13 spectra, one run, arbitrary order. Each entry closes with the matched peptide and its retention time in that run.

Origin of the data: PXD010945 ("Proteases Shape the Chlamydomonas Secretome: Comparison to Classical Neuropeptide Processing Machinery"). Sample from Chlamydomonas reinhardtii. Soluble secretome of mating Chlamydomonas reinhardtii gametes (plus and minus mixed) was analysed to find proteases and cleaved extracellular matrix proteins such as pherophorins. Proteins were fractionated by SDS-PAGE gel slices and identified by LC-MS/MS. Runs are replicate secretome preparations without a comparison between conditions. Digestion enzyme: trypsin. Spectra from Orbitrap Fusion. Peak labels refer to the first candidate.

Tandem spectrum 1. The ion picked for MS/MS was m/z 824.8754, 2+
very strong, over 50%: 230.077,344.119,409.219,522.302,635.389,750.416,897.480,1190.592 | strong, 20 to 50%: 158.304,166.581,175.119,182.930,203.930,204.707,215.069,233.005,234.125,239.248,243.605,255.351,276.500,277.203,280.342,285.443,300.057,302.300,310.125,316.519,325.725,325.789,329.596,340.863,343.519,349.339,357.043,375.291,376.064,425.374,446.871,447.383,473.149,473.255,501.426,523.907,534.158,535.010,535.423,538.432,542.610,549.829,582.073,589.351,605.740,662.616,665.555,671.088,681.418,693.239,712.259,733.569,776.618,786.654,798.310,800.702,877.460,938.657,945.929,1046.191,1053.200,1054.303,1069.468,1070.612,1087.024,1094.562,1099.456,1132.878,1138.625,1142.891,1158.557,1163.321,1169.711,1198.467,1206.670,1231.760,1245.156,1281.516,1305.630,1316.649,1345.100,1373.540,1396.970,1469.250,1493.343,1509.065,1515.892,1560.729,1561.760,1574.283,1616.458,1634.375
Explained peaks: 409.219 (y3) | 897.480 (y7) | 750.416 (y6) | 522.302 (y4) | 344.119 (b3) | 230.077 (b2) | 635.389 (y5) | 175.119 (y1) | 1094.562 (y9-64) | 1305.630 (y10) | 1158.557 (y9)
Peptide: NDNFNM[+15.9949]FDLIAYR
Posterior probability: 0.99
Could also be: -
Eluted at 102.9 min

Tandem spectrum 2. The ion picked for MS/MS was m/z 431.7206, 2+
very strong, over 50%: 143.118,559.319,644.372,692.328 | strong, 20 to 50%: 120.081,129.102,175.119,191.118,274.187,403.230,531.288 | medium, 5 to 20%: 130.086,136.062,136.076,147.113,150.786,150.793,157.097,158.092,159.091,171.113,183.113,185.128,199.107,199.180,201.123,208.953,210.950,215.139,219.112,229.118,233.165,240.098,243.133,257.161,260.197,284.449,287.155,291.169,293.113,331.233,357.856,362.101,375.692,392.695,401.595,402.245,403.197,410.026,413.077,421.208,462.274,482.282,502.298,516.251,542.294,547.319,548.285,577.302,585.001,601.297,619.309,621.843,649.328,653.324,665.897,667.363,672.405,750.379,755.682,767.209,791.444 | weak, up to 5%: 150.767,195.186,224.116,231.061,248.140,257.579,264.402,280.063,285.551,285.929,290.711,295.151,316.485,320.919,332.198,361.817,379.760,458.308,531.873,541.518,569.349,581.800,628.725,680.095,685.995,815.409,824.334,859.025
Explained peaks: 143.118 (a2) | 692.328 (y6) | 129.102 (y1-18) | 260.197 (y2) | 147.113 (y1) | 331.233 (y3) | 130.086 (y1-17) | 462.274 (y4) | 171.113 (b2) | 577.302 (y5)
Peptide: GIDDMALK
Posterior probability: 0.99
Could also be: -
Eluted at 56.3 min

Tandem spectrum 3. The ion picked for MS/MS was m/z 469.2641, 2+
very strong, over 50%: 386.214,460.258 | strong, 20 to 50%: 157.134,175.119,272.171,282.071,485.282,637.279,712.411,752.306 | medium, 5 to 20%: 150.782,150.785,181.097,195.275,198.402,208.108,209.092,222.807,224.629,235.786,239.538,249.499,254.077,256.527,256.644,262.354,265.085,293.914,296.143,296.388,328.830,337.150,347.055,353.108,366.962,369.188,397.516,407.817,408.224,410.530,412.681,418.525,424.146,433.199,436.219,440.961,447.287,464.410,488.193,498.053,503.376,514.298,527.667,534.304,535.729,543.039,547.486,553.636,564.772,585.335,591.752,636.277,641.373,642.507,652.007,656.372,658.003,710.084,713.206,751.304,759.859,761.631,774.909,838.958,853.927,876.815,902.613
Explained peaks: 460.258 (precursor-18(2+)) | 386.214 (y3) | 712.411 (y7) | 485.282 (y4) | 175.119 (y1) | 208.108 (b2-18) | 337.150 (b4-17) | 641.373 (y6) | 436.219 (b5-17) | 209.092 (b2-17) | 369.188 (y3-17) | 534.304 (b6-18)
Peptide: QPAGVVPNR
Posterior probability: 0.99
Could also be: -
Eluted at 28.0 min

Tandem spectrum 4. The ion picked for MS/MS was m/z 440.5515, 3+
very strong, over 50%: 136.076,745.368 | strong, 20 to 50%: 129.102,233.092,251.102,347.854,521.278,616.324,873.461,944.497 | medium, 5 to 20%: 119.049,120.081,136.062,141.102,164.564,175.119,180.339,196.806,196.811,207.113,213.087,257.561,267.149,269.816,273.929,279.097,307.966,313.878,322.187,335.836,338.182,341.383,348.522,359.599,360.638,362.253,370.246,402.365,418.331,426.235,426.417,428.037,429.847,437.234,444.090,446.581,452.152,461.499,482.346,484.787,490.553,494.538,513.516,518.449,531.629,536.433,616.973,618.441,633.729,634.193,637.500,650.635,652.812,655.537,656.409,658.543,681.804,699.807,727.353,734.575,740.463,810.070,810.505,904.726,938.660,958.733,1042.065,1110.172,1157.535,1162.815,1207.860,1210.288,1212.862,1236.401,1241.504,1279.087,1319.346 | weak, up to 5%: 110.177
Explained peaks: 136.076 (immonium Y) | 745.368 (y5) | 521.278 (y8(2+)) | 616.324 (y4) | 251.102 (a2) | 944.497 (y7) | 873.461 (y6) | 347.854 (y8(3+)) | 279.097 (b2) | 175.119 (y1) | 120.081 (immonium F) | 426.235 (int PAKE) | 322.187 (y2) | 727.353 (y5-18) | 437.234 (y6(2+))
Peptide: YDPAKEFFFR
Posterior probability: 0.99
Could also be: -
Eluted at 90.8 min

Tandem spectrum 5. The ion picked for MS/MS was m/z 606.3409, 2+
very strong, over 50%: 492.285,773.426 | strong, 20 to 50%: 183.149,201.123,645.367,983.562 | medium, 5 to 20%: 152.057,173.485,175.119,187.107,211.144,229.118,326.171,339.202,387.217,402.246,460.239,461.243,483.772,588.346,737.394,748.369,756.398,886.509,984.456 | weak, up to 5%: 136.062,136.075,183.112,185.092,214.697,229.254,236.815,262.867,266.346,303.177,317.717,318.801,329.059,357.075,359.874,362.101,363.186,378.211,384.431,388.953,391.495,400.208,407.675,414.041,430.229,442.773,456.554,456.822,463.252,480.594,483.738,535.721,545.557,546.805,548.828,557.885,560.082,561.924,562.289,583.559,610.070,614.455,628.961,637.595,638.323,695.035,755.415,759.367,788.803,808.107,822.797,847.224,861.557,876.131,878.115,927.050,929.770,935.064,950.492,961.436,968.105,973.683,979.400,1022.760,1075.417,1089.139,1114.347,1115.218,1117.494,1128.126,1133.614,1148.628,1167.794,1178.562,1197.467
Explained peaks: 492.285 (y9(2+)) | 773.426 (y7) | 645.367 (y6) | 183.149 (int LP-28) | 201.123 (a2) | 983.562 (y9) | 886.509 (y8) | 339.202 (int PLQ) | 211.144 (int LP) | 175.119 (y1) | 187.107 (int SV) | 326.171 (b3) | 229.118 (b2) | 756.398 (y7-17) | 588.346 (y5) | 483.772 (y9-17(2+)) | 387.217 (y7(2+)) | 402.246 (y3) | 378.211 (y7-18(2+)) | 303.177 (y2) | 548.828 (y10(2+)) | 755.415 (y7-18)
Peptide: DLPLQGSVVQR
Posterior probability: 0.99
Could also be: -
Eluted at 67.1 min

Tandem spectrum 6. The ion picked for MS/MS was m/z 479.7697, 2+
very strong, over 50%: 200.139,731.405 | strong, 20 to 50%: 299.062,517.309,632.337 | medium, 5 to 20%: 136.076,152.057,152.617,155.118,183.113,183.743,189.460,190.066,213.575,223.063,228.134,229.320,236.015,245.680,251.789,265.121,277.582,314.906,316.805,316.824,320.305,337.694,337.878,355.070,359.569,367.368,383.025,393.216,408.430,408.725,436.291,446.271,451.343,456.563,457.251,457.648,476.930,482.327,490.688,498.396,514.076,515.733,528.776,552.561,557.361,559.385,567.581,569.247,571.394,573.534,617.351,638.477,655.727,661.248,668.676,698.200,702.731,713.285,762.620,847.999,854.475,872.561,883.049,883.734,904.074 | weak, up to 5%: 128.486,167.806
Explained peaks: 200.139 (a2) | 731.405 (y7) | 632.337 (y6) | 517.309 (y5) | 228.134 (b2) | 446.271 (y4)
Peptide: NIVDASALR
Posterior probability: 0.99
Could also be: -
Eluted at 57.8 min

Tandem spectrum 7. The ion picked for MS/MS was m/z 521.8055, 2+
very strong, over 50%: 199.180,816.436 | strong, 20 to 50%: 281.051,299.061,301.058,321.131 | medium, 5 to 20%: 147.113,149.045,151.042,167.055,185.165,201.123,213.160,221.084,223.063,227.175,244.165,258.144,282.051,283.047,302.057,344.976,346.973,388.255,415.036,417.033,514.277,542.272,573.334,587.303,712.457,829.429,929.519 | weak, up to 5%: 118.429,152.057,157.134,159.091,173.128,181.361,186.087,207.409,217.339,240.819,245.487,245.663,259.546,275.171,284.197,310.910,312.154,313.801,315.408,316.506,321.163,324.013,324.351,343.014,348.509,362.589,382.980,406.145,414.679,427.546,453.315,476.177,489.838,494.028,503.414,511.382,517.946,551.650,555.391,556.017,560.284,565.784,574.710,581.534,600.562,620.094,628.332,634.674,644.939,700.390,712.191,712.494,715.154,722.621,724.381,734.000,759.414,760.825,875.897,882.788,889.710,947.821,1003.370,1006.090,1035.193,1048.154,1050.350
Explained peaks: 816.436 (y7) | 199.180 (a2) | 573.334 (y5) | 227.175 (b2) | 929.519 (y8) | 388.255 (y3) | 258.144 (y2-17) | 147.113 (y1) | 284.197 (b3) | 759.414 (y6) | 159.091 (immonium W) | 275.171 (y2)
Peptide: LIGWGQIQK
Posterior probability: 0.99
Could also be: -
Eluted at 76.7 min

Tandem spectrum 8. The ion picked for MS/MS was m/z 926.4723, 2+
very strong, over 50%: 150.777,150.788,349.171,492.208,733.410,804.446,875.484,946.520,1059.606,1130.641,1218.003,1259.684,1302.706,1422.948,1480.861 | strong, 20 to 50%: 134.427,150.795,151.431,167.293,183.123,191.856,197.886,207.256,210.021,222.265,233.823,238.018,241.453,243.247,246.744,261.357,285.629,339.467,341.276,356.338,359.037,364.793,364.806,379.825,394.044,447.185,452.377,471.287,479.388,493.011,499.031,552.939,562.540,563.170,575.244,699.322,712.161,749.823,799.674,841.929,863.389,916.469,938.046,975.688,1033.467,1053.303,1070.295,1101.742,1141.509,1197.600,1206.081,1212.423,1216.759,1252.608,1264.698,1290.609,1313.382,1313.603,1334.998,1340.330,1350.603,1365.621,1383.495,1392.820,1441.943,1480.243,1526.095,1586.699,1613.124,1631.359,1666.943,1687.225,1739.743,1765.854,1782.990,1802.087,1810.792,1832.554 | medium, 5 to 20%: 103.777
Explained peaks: 946.520 (y10) | 1059.606 (y11) | 875.484 (y9) | 733.410 (y7) | 1130.641 (y12) | 804.446 (y8) | 1259.684 (y13) | 492.208 (b4) | 349.171 (y3) | 575.244 (b5-18)
Peptide: FENTTEALAAATALVDSK
Posterior probability: 0.99
Could also be: -
Eluted at 108.2 min

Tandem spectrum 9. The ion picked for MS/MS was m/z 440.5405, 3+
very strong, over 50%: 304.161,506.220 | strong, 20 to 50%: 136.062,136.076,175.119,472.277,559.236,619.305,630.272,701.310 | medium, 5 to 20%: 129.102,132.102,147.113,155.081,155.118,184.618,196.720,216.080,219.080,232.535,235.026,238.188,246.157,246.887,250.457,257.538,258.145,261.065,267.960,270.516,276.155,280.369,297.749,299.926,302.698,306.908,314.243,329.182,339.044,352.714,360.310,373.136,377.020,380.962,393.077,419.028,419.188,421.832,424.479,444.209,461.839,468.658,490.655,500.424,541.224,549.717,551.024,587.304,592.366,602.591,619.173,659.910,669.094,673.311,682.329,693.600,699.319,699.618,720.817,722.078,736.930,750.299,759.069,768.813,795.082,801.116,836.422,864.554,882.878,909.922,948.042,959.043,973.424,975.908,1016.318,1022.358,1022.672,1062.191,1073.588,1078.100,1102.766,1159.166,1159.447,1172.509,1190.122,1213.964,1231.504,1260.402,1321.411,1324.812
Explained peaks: 304.161 (y2) | 506.220 (y4) | 619.305 (y5) | 701.310 (b7) | 630.272 (b6) | 175.119 (y1) | 559.236 (b5) | 419.188 (y3) | 258.145 (b2) | 673.311 (y6-17) | 373.136 (int DADA) | 444.209 (b4) | 541.224 (b5-18)
Peptide: KEDADAALSDER
Posterior probability: 0.99
Could also be: -
Eluted at 27.3 min

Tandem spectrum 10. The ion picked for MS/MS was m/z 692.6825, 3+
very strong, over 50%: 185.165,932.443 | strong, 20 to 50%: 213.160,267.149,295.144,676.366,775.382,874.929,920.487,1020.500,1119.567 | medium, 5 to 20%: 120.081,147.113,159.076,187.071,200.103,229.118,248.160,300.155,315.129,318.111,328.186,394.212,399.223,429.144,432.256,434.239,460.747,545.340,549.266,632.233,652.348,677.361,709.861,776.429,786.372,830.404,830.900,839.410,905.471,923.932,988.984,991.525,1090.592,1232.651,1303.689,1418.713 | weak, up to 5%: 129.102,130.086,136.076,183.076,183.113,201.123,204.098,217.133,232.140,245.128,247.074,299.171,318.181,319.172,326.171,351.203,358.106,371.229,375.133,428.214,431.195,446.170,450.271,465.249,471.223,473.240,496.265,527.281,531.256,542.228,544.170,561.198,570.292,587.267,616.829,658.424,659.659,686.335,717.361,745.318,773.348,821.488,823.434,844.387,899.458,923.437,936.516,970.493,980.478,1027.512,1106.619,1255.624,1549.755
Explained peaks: 932.443 (y16(2+)) | 185.165 (a2) | 775.382 (y13(2+)) | 213.160 (b2) | 1020.500 (y8) | 874.929 (y15(2+)) | 1119.567 (y9) | 328.186 (b3) | 988.984 (y17(2+)) | 830.900 (y14-17(2+)) | 839.410 (y14(2+)) | 315.129 (int DAQ) | 709.861 (y12(2+)) | 434.239 (y3) | 1232.651 (y10) | 549.266 (y4) | 677.361 (y5) | 830.404 (y14-18(2+)) | 923.932 (y16-17(2+)) | 1418.713 (y12) | 776.429 (y6) | 200.103 (int AQ) | 187.071 (int DA) | 300.155 (int LDA) | 399.223 (b4) | 905.471 (y7) | 159.076 (int DA-28) | 1303.689 (y11) | 318.111 (int MDA) | 248.160 (y2) | 147.113 (y1) | 652.348 (y11(2+)) | 229.118 (int LD) | 446.170 (int DAQM) | 659.659 (y17(3+)) | 923.437 (y16-18(2+)) | 129.102 (y1-18) | 130.086 (y1-17) | 844.387 (b8) | 1549.755 (y13) | 371.229 (a4) | 616.829 (y10(2+)) | 431.195 (int MDAL) | 375.133 (int QMD) | 531.256 (y4-18) | 247.074 (int MD) | 428.214 (int LDAQ) | 773.348 (b7) | 527.281 (b5) | 201.123 (int LD-28) | 980.478 (y17-17(2+))
Peptide: VLDAQMDALVDEVKDWTK
Posterior probability: 0.99
Could also be: -
Eluted at 116.6 min

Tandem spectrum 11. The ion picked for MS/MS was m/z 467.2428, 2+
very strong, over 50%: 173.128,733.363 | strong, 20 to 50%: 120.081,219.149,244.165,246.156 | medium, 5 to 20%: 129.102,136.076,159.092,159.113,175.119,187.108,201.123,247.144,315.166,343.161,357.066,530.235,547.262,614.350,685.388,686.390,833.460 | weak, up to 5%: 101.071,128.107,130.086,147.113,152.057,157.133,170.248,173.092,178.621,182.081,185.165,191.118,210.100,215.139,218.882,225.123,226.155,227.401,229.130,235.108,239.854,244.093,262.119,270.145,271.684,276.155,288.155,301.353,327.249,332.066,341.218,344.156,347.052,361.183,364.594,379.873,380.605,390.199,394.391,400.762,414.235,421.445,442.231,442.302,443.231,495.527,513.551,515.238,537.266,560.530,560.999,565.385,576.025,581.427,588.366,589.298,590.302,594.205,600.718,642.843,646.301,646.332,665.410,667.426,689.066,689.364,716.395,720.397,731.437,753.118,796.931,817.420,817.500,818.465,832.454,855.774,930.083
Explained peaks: 173.128 (a2) | 733.363 (y6) | 246.156 (y2) | 547.262 (y4) | 201.123 (b2) | 159.113 (int VS-28) | 175.119 (y1) | 187.108 (int VS) | 530.235 (y4-17) | 159.092 (immonium W) | 646.332 (y5) | 270.145 (b3-18) | 288.155 (b3) | 361.183 (y3) | 344.156 (y3-17) | 229.130 (y2-17)
Peptide: TVSVWDAR
Posterior probability: 0.99
Could also be: -
Eluted at 57.1 min

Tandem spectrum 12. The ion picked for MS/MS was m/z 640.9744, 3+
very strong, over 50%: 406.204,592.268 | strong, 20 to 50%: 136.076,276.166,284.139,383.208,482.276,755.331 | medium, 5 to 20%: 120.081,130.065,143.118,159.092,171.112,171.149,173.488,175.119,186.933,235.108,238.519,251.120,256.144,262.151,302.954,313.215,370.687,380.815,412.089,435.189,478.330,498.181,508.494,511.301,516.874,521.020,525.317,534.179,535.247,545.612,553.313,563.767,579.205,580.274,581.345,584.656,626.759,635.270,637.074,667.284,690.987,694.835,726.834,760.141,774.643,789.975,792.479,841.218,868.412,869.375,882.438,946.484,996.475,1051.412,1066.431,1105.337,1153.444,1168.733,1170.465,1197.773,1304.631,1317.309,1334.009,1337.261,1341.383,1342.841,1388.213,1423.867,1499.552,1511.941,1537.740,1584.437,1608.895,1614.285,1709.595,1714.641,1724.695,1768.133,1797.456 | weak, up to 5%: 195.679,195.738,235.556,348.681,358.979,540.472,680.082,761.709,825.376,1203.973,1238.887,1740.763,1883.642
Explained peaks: 592.268 (y6) | 406.204 (y4) | 136.076 (immonium Y) | 383.208 (int PWV) | 755.331 (y7) | 482.276 (int PWVV) | 535.247 (y5) | 581.345 (int PWVVV) | 143.118 (a2) | 869.375 (y8) | 1170.465 (y11) | 175.119 (y1) | 553.313 (b5) | 159.092 (immonium W) | 635.270 (y12(2+)) | 626.759 (y12-17(2+)) | 525.317 (a5) | 1153.444 (y11-17) | 171.112 (b2) | 262.151 (y2) | 435.189 (y8(2+))
Peptide: GLPWVVVGDENYGEGSSR
Posterior probability: 0.99
Could also be: -
Eluted at 100.8 min

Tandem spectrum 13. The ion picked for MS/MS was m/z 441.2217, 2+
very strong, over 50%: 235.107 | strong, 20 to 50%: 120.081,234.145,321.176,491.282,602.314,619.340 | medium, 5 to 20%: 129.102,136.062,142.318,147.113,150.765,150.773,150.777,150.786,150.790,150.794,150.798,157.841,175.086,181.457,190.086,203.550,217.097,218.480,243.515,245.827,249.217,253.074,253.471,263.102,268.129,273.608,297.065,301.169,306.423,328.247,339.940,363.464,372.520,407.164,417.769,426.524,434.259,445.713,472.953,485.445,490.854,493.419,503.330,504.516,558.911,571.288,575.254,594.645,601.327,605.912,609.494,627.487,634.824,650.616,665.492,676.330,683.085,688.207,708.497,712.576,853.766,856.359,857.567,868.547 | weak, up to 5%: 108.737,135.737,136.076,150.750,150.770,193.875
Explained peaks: 235.107 (a2) | 491.282 (y5) | 602.314 (y6-17) | 321.176 (y3) | 619.340 (y6) | 234.145 (y2) | 120.081 (immonium F) | 129.102 (y1-18) | 263.102 (b2) | 434.259 (y4) | 601.327 (y6-18) | 147.113 (y1) | 301.169 (y6-18(2+))
Peptide: DFQGISSK
Posterior probability: 0.99
Could also be: -
Eluted at 38.8 min